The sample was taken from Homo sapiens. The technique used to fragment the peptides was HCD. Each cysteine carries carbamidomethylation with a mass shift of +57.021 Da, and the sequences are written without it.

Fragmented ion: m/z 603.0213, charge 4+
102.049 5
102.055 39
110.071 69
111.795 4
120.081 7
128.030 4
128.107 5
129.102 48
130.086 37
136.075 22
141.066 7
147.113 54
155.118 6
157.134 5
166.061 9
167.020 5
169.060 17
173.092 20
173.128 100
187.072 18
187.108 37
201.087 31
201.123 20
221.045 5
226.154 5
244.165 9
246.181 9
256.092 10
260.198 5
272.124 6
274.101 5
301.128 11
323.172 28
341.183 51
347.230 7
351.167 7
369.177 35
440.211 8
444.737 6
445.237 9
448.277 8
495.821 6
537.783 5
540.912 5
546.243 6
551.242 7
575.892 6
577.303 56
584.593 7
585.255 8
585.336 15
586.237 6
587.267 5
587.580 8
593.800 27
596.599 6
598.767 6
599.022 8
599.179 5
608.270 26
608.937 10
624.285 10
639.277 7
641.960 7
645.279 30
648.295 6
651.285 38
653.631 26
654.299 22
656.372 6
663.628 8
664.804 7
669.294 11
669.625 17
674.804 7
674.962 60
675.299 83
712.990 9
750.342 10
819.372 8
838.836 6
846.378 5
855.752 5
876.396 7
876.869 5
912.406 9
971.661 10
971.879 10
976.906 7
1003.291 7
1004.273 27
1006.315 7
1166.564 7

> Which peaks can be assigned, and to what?
147.11: y1
246.18: y2
347.23: y3
448.28: y4
585.34: y5
656.37: y6
750.34: y13(2+)
546.24: y14(3+)
876.40: y15(2+)
584.59: y15(3+)
608.27: y16(3+)
651.29: y17(3+)
674.96: y18(3+)
187.07: b2
274.10: b3
587.27: b6
129.10: y1-H2O
130.09: y1-NH3
169.06: b2-H2O
256.09: b3-H2O
369.18: b4-H2O
440.21: b5-H2O
102.06: a1
598.77: precursor-NH3(4+)
272.12: int AEA
110.07: H immonium
599.02: precursor-NH3(4+)+i
675.30: y18(3+)+i

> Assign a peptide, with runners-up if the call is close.
EGSLAEADHTAHEEM[+15.9949]EAHTTVK (very high)

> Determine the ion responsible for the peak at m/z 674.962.
The annotation at m/z 674.962 is y18(3+), which stands for the last 18 residues (AEADHTAHEEMEAHTTVK), charge 3+.

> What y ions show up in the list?
y1, y2, y3, y4, y5, y6, y13, y14, y15, y16, y17 and y18.

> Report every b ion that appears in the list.
b2, b3 and b6.